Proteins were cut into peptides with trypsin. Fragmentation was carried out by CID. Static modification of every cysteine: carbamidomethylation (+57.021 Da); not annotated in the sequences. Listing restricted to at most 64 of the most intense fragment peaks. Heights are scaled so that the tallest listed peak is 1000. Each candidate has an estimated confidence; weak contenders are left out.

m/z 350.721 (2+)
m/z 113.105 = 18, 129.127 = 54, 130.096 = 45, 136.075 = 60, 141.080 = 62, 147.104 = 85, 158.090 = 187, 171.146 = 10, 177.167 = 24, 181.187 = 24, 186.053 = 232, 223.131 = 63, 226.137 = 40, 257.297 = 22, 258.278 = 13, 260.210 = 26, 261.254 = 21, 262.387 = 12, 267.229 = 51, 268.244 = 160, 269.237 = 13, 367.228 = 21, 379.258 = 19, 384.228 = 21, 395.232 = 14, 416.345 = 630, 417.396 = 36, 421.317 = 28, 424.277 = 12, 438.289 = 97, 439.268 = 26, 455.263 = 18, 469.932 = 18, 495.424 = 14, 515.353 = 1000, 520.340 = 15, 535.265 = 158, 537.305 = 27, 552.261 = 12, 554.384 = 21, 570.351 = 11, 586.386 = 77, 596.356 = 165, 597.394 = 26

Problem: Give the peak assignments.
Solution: 515.353 [y5] | 586.386 [y6] | 384.228 [b4] | 455.263 [b5] | 537.305 [b6-NH3] | 158.090 [a2]

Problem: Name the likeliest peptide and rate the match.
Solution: NAVVAVK
Reliability: strong
Other candidates: -